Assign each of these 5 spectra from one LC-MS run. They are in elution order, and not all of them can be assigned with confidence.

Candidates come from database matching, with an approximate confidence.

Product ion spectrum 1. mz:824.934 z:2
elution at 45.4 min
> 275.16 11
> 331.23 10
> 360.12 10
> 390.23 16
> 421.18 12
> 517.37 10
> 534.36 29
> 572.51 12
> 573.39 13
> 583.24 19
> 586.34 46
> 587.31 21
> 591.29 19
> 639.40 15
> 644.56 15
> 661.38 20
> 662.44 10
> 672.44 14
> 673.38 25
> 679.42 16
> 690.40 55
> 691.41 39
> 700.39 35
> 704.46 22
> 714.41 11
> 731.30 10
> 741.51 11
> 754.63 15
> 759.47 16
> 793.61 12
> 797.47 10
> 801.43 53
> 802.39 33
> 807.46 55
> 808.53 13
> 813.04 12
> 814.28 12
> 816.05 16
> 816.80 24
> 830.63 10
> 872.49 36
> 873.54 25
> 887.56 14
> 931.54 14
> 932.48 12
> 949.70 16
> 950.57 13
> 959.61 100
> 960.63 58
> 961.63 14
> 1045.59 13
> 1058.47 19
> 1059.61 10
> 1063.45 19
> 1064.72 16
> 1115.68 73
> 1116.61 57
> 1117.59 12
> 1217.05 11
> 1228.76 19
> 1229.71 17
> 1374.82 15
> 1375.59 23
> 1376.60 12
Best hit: TGVYLGVSATNPVN(deam)GAK
How sure: 0.98
Fragment assignments:
> 275.16 11 = y3
> 331.23 10 = ?
> 360.12 10 = ?
> 390.23 16 = y4
> 421.18 12 = b4
> 517.37 10 = ?
> 534.36 29 = b5
> 572.51 12 = ?
> 573.39 13 = b6-H2O
> 583.24 19 = ?
> 586.34 46 = y6
> 587.31 21 = y6 isotope
> 591.29 19 = b6
> 639.40 15 = ?
> 644.56 15 = ?
> 661.38 20 = ?
> 662.44 10 = ?
> 672.44 14 = b7-H2O
> 673.38 25 = ?
> 679.42 16 = ?
> 690.40 55 = b7
> 691.41 39 = ?
> 700.39 35 = y7
> 704.46 22 = ?
> 714.41 11 = ?
> 731.30 10 = ?
> 741.51 11 = ?
> 754.63 15 = ?
> 759.47 16 = b8-H2O
> 793.61 12 = ?
> 797.47 10 = ?
> 801.43 53 = y8
> 802.39 33 = y8 isotope
> 807.46 55 = ?
> 808.53 13 = ?
> 813.04 12 = ?
> 814.28 12 = ?
> 816.05 16 = parent-H2O++
> 816.80 24 = ?
> 830.63 10 = ?
> 872.49 36 = y9
> 873.54 25 = y9 isotope
> 887.56 14 = ?
> 931.54 14 = b10-H2O
> 932.48 12 = ?
> 949.70 16 = ?
> 950.57 13 = ?
> 959.61 100 = y10
> 960.63 58 = y10 isotope
> 961.63 14 = ?
> 1045.59 13 = b11-H2O
> 1058.47 19 = y11
> 1059.61 10 = y11 isotope
> 1063.45 19 = b11
> 1064.72 16 = ?
> 1115.68 73 = y12
> 1116.61 57 = y12 isotope
> 1117.59 12 = ?
> 1217.05 11 = ?
> 1228.76 19 = y13
> 1229.71 17 = y13 isotope
> 1374.82 15 = ?
> 1375.59 23 = ?
> 1376.60 12 = ?

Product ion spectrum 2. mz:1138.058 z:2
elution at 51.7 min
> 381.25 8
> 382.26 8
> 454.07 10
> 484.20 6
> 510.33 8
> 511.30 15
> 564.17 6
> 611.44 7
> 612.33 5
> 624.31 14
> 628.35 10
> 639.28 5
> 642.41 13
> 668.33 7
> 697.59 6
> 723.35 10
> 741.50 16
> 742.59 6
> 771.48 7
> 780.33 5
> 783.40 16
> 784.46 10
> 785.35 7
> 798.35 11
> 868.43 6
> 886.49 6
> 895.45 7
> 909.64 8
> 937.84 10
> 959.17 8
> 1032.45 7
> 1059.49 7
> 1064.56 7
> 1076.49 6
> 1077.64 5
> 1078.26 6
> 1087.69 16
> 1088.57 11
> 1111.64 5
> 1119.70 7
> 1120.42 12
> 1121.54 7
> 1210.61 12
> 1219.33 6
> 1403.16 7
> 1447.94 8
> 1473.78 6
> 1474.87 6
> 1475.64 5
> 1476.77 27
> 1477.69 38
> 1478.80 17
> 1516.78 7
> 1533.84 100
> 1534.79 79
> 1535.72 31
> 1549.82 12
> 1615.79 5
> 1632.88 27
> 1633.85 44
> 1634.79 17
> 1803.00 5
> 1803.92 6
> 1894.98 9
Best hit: SAELAGIVGPYEGYAAN(deam)TEPHK
How sure: 0.60
Runners-up: SAELAGIVGPYEGYAANTEPHK with an M+1 precursor (0.25)
Fragment assignments (first sequence):
> 381.25 8 = y3
> 382.26 8 = ?
> 454.07 10 = ?
> 484.20 6 = ?
> 510.33 8 = y4
> 511.30 15 = b6-H2O
> 564.17 6 = ?
> 611.44 7 = y5
> 612.33 5 = ?
> 624.31 14 = b7-H2O
> 628.35 10 = ?
> 639.28 5 = ?
> 642.41 13 = b7
> 668.33 7 = ?
> 697.59 6 = ?
> 723.35 10 = b8-H2O
> 741.50 16 = b8
> 742.59 6 = b8 isotope
> 771.48 7 = ?
> 780.33 5 = ?
> 783.40 16 = ?
> 784.46 10 = ?
> 785.35 7 = ?
> 798.35 11 = b9
> 868.43 6 = y8
> 886.49 6 = ?
> 895.45 7 = b10
> 909.64 8 = ?
> 937.84 10 = y18++
> 959.17 8 = ?
> 1032.45 7 = ?
> 1059.49 7 = ?
> 1064.56 7 = ?
> 1076.49 6 = ?
> 1077.64 5 = ?
> 1078.26 6 = ?
> 1087.69 16 = ?
> 1088.57 11 = y10
> 1111.64 5 = ?
> 1119.70 7 = ?
> 1120.42 12 = ?
> 1121.54 7 = ?
> 1210.61 12 = ?
> 1219.33 6 = ?
> 1403.16 7 = ?
> 1447.94 8 = ?
> 1473.78 6 = ?
> 1474.87 6 = ?
> 1475.64 5 = ?
> 1476.77 27 = ?
> 1477.69 38 = y13
> 1478.80 17 = b15
> 1516.78 7 = y14-H2O
> 1533.84 100 = ?
> 1534.79 79 = y14
> 1535.72 31 = y14 isotope
> 1549.82 12 = b16
> 1615.79 5 = y15-H2O
> 1632.88 27 = ?
> 1633.85 44 = y15
> 1634.79 17 = y15 isotope
> 1803.00 5 = ?
> 1803.92 6 = y17
> 1894.98 9 = b19

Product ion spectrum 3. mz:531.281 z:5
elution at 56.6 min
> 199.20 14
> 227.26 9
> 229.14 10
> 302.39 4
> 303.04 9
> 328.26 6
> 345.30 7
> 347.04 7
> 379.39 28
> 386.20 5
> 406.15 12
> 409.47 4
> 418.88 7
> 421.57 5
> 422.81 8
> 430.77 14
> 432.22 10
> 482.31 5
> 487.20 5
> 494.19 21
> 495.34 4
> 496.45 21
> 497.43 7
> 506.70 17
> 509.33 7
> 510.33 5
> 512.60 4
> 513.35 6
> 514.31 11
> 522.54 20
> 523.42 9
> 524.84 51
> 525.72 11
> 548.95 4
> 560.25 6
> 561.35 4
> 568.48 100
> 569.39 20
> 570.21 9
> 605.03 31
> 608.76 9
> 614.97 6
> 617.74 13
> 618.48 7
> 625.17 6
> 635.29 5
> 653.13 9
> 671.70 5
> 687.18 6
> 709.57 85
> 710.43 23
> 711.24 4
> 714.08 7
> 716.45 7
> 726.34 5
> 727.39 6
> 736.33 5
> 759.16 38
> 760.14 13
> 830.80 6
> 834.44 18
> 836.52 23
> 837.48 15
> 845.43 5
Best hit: HIWTKDELLAPLVSGMEQPPHPR with an M+1 precursor
How sure: 0.95
Fragment assignments:
> 199.20 14 = ?
> 227.26 9 = ?
> 229.14 10 = ?
> 302.39 4 = ?
> 303.04 9 = ?
> 328.26 6 = ?
> 345.30 7 = ?
> 347.04 7 = ?
> 379.39 28 = ?
> 386.20 5 = ?
> 406.15 12 = ?
> 409.47 4 = ?
> 418.88 7 = ?
> 421.57 5 = ?
> 422.81 8 = ?
> 430.77 14 = y7++
> 432.22 10 = ?
> 482.31 5 = ?
> 487.20 5 = ?
> 494.19 21 = ?
> 495.34 4 = ?
> 496.45 21 = y8++
> 497.43 7 = ?
> 506.70 17 = ?
> 509.33 7 = ?
> 510.33 5 = ?
> 512.60 4 = ?
> 513.35 6 = ?
> 514.31 11 = ?
> 522.54 20 = ?
> 523.42 9 = ?
> 524.84 51 = y9++
> 525.72 11 = ?
> 548.95 4 = ?
> 560.25 6 = ?
> 561.35 4 = ?
> 568.48 100 = y10++
> 569.39 20 = ?
> 570.21 9 = ?
> 605.03 31 = ?
> 608.76 9 = ?
> 614.97 6 = ?
> 617.74 13 = y11++
> 618.48 7 = ?
> 625.17 6 = ?
> 635.29 5 = ?
> 653.13 9 = b11++
> 671.70 5 = ?
> 687.18 6 = ?
> 709.57 85 = b12++
> 710.43 23 = ?
> 711.24 4 = ?
> 714.08 7 = ?
> 716.45 7 = ?
> 726.34 5 = ?
> 727.39 6 = ?
> 736.33 5 = ?
> 759.16 38 = b13++
> 760.14 13 = ?
> 830.80 6 = ?
> 834.44 18 = ?
> 836.52 23 = ?
> 837.48 15 = ?
> 845.43 5 = ?

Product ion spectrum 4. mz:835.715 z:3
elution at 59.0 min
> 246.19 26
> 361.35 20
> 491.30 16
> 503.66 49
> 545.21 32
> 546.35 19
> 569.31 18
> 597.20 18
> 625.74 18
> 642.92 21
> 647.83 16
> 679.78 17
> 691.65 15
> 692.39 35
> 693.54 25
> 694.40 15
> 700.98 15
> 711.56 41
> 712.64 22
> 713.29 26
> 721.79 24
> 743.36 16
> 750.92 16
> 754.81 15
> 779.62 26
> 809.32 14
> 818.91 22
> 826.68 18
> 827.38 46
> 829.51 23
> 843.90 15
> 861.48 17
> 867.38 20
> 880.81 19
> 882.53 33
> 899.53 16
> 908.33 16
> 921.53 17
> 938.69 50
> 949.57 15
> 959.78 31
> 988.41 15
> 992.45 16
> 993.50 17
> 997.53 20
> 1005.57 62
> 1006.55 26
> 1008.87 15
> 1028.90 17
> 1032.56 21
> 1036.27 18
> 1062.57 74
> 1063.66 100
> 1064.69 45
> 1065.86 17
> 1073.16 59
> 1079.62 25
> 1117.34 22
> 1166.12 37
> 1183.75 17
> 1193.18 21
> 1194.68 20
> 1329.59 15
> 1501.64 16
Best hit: KWQEYEQM(ox)ATMGPESFAIDAR with an M+1 precursor
How sure: 0.55
Runners-up: KWQEYEQMATM(ox)GPESFAIDAR with an M+1 precursor (0.35)
Fragment assignments (first sequence):
> 246.19 26 = y2
> 361.35 20 = y3
> 491.30 16 = ?
> 503.66 49 = ?
> 545.21 32 = y5
> 546.35 19 = ?
> 569.31 18 = ?
> 597.20 18 = ?
> 625.74 18 = ?
> 642.92 21 = ?
> 647.83 16 = ?
> 679.78 17 = ?
> 691.65 15 = ?
> 692.39 35 = y6
> 693.54 25 = ?
> 694.40 15 = ?
> 700.98 15 = ?
> 711.56 41 = ?
> 712.64 22 = ?
> 713.29 26 = b11-NH3++ or b11-H2O++
> 721.79 24 = b11++
> 743.36 16 = ?
> 750.92 16 = ?
> 754.81 15 = ?
> 779.62 26 = ?
> 809.32 14 = ?
> 818.91 22 = ?
> 826.68 18 = ?
> 827.38 46 = ?
> 829.51 23 = parent-H2O+++
> 843.90 15 = ?
> 861.48 17 = ?
> 867.38 20 = ?
> 880.81 19 = ?
> 882.53 33 = ?
> 899.53 16 = ?
> 908.33 16 = ?
> 921.53 17 = ?
> 938.69 50 = ?
> 949.57 15 = ?
> 959.78 31 = ?
> 988.41 15 = ?
> 992.45 16 = b7
> 993.50 17 = ?
> 997.53 20 = ?
> 1005.57 62 = y9
> 1006.55 26 = y9 isotope
> 1008.87 15 = ?
> 1028.90 17 = ?
> 1032.56 21 = ?
> 1036.27 18 = ?
> 1062.57 74 = y10
> 1063.66 100 = b18-H2O++
> 1064.69 45 = ?
> 1065.86 17 = ?
> 1073.16 59 = ?
> 1079.62 25 = ?
> 1117.34 22 = ?
> 1166.12 37 = ?
> 1183.75 17 = ?
> 1193.18 21 = ?
> 1194.68 20 = ?
> 1329.59 15 = ?
> 1501.64 16 = ?

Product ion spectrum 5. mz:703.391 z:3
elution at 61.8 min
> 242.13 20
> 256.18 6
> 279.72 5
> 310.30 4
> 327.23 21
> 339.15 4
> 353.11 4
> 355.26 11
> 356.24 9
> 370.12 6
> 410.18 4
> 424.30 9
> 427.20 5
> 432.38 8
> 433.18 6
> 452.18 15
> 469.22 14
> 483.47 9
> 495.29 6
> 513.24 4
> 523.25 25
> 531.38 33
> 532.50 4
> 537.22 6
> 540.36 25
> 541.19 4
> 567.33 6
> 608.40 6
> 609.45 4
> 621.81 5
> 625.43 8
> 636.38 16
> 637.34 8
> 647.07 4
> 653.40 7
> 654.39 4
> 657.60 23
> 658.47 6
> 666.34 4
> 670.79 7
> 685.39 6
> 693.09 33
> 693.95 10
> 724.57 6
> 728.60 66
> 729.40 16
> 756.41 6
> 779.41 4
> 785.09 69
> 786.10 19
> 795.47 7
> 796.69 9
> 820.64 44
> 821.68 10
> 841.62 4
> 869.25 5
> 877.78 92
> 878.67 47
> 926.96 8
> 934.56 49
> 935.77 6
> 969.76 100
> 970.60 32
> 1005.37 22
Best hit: VAALNALAAAADVAGGVN(deam)NIRR
How sure: 0.65
Runners-up: VAALNALAAAADVAGGVNN(deam)IRR (0.30)
Fragment assignments (first sequence):
> 242.13 20 = b3
> 256.18 6 = ?
> 279.72 5 = ?
> 310.30 4 = ?
> 327.23 21 = a4 or b7++
> 339.15 4 = ?
> 353.11 4 = ?
> 355.26 11 = b4
> 356.24 9 = ?
> 370.12 6 = ?
> 410.18 4 = ?
> 424.30 9 = ?
> 427.20 5 = ?
> 432.38 8 = ?
> 433.18 6 = ?
> 452.18 15 = b5-NH3
> 469.22 14 = b5 or b11++
> 483.47 9 = ?
> 495.29 6 = ?
> 513.24 4 = ?
> 523.25 25 = b6-NH3
> 531.38 33 = ?
> 532.50 4 = ?
> 537.22 6 = ?
> 540.36 25 = b6
> 541.19 4 = b6 isotope
> 567.33 6 = ?
> 608.40 6 = ?
> 609.45 4 = ?
> 621.81 5 = y12++
> 625.43 8 = ?
> 636.38 16 = b7-NH3
> 637.34 8 = b7-NH3 isotope
> 647.07 4 = ?
> 653.40 7 = b7
> 654.39 4 = ?
> 657.60 23 = y13++
> 658.47 6 = ?
> 666.34 4 = ?
> 670.79 7 = ?
> 685.39 6 = ?
> 693.09 33 = y14++
> 693.95 10 = ?
> 724.57 6 = b8
> 728.60 66 = y15++
> 729.40 16 = ?
> 756.41 6 = ?
> 779.41 4 = ?
> 785.09 69 = y16++
> 786.10 19 = ?
> 795.47 7 = b9
> 796.69 9 = ?
> 820.64 44 = y17++
> 821.68 10 = ?
> 841.62 4 = ?
> 869.25 5 = ?
> 877.78 92 = y18++
> 878.67 47 = ?
> 926.96 8 = ?
> 934.56 49 = ?
> 935.77 6 = ?
> 969.76 100 = y20++
> 970.60 32 = ?
> 1005.37 22 = y21++

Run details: Taxonomy: Cutibacterium granulosum DSM 20700. For digestion, trypsin was used. The instrument was Orbitrap Fusion Lumos, and the fragmentation method was CID. Fragments were measured at unit resolution, so match them within 0.5 m/z.